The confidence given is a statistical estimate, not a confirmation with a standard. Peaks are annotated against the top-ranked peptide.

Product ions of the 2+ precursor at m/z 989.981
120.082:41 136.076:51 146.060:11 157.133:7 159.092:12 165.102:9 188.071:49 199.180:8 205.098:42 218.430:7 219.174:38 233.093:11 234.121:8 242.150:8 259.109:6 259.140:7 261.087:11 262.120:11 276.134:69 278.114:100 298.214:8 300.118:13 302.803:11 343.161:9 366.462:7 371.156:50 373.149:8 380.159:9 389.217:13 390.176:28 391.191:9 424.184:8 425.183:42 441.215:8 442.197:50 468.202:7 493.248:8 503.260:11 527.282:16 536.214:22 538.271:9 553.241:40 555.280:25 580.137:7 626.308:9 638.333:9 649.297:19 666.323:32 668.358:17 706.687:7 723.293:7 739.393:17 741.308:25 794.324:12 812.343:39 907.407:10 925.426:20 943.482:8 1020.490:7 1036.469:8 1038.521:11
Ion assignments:
- y1, 205.098
- y2, 276.134
- y3, 389.217
- y9, 943.482
- b2, 278.114
- b3, 425.183
- b4, 553.241
- b5, 666.323
- b9, 1036.469
- b2-NH3, 261.087
- b4-NH3, 536.214
- b5-NH3, 649.297
- a5, 638.333
- internal-NF-CO, 234.121
- internal-QI, 242.150
- internal-NF, 262.120
- internal-ALL, 298.214
- internal-PSD, 300.118
- internal-PSDA, 371.156
- internal-NFQ, 390.176
- internal-NFQI, 503.260
- internal-PSGEAL, 555.280
- immonium F, 120.082
- immonium Y, 136.076
- immonium W, 159.092
Peptide matches:
* YNFQIPSDAPSGEALLAW - high
Theoretical neutral mass: 1977.9472 Da; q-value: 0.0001; Residues whose order the peaks leave open: Y1-N2, P6-A9, P10-L15

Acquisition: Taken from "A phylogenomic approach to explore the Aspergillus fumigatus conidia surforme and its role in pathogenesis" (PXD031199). Recorded for this sample: material: conidial surface peptides (trypsin shaving); medium: potato dextrose agar. Digestion protease: trypsin. Instrument used: Q Exactive HF.